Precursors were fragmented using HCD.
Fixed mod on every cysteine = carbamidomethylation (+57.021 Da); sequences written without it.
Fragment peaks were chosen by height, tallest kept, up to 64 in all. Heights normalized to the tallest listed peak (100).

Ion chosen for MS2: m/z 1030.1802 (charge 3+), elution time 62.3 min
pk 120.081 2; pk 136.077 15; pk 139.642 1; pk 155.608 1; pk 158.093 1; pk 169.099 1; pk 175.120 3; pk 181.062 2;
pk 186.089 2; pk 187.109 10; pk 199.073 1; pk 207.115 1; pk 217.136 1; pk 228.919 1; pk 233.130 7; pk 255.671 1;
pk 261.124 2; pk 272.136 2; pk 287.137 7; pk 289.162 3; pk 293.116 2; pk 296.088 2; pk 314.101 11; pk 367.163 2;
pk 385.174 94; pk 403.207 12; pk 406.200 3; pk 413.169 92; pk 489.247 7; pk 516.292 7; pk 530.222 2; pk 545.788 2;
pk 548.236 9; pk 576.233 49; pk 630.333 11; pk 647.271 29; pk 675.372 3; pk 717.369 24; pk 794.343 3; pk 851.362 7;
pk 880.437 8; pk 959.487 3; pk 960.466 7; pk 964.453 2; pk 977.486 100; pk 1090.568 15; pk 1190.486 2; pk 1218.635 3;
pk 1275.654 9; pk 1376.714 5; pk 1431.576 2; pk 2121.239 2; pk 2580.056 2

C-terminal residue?
R, that is, arginine.

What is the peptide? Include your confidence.
  [Gln->pyro-Glu]-QSDVYAFGIVLYELMTGQLPYSNINNR, 99%

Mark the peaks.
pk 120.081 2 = imm. F; pk 136.077 15 = imm. Y; pk 139.642 1 = unknown; pk 155.608 1 = unknown; pk 158.093 1 = y1-NH3; pk 169.099 1 = unknown; pk 175.120 3 = y1; pk 181.062 2 = b2-H2O;
pk 186.089 2 = GQ internal; pk 187.109 10 = unknown; pk 199.073 1 = b2; pk 207.115 1 = unknown; pk 217.136 1 = unknown; pk 228.919 1 = unknown; pk 233.130 7 = PY-CO internal; pk 255.671 1 = unknown;
pk 261.124 2 = PY internal; pk 272.136 2 = y2-NH3; pk 287.137 7 = TGQ internal; pk 289.162 3 = y2; pk 293.116 2 = YE internal; pk 296.088 2 = b3-H2O; pk 314.101 11 = b3; pk 367.163 2 = unknown;
pk 385.174 94 = a4; pk 403.207 12 = y3; pk 406.200 3 = LYE internal; pk 413.169 92 = b4; pk 489.247 7 = y8^2; pk 516.292 7 = y4; pk 530.222 2 = unknown; pk 545.788 2 = y9^2;
pk 548.236 9 = a5; pk 576.233 49 = b5; pk 630.333 11 = y5; pk 647.271 29 = b6; pk 675.372 3 = unknown; pk 717.369 24 = y6; pk 794.343 3 = b7; pk 851.362 7 = b8;
pk 880.437 8 = y7; pk 959.487 3 = y8-H2O; pk 960.466 7 = y8-NH3; pk 964.453 2 = b9; pk 977.486 100 = y8; pk 1090.568 15 = y9; pk 1190.486 2 = unknown; pk 1218.635 3 = y10;
pk 1275.654 9 = y11; pk 1376.714 5 = y12; pk 1431.576 2 = unknown; pk 2121.239 2 = unknown; pk 2580.056 2 = unknown

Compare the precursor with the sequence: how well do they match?
Error in ppm: +5.7 (calculated m/z 1030.1743).

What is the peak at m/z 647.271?
The ion at m/z 647.271 is b6, corresponding to the first 6 residues (QSDVYA), charge 1+.

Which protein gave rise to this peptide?
Serine/threonine-protein kinase B-raf (BRAF, P15056), residues 636 to 662.